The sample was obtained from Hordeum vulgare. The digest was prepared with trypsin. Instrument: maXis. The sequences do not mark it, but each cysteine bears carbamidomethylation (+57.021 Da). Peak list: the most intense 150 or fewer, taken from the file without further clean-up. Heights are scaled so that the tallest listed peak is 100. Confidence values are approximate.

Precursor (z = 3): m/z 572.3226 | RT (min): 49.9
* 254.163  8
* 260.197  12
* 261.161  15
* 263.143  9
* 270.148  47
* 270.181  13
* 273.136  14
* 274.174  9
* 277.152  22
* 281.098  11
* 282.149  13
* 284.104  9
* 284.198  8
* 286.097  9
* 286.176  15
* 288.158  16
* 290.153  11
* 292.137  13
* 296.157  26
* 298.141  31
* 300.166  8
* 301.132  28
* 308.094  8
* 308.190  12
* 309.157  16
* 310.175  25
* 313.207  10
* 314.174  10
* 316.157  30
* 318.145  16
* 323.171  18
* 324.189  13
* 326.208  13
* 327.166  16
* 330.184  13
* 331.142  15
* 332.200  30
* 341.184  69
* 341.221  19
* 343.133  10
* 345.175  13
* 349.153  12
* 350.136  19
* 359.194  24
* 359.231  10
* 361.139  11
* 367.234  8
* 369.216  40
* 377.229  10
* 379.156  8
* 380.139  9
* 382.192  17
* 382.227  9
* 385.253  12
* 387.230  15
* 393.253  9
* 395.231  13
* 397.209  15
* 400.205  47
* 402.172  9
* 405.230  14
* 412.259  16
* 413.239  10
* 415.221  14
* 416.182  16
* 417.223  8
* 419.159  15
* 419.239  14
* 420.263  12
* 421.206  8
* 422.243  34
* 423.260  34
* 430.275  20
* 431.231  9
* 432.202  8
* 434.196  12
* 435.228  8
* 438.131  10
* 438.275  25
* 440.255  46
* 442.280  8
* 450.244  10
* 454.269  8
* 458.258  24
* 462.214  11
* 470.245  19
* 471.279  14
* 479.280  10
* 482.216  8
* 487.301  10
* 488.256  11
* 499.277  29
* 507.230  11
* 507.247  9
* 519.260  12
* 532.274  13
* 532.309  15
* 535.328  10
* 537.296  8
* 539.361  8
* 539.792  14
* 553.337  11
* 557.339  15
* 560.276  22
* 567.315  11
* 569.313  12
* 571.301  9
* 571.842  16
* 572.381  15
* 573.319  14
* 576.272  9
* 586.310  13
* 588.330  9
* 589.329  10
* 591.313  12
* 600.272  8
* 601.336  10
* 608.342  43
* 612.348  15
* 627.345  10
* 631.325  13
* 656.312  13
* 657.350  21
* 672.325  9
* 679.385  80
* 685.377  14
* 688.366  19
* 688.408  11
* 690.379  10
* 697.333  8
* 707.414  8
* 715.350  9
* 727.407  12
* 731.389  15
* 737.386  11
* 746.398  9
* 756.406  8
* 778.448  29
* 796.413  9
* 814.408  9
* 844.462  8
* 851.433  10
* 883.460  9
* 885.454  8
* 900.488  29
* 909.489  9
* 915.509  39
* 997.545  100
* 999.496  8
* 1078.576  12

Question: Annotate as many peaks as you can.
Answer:
m/z 261.161: b2
m/z 310.175: y2
m/z 332.200: b3
m/z 413.239: y6-H2O(2+)
m/z 419.239: b4
m/z 420.263: y3-H2O
m/z 422.243: y6(2+)
m/z 438.275: y3
m/z 499.277: y8(2+)
m/z 532.309: b5
m/z 567.315: y4
m/z 601.336: b6-H2O
m/z 883.460: y7-NH3
m/z 900.488: y7
m/z 997.545: y8

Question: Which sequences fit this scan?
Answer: FLASISVPGYIEKYK (high)
Likely co-fragmented peptide: GYESVVYHVAGQYLK [z=3] - y2 260.197, b3 350.136, y3 423.260, y5 608.342, y6 679.385, y7 778.448, y8 915.509, y9 1078.576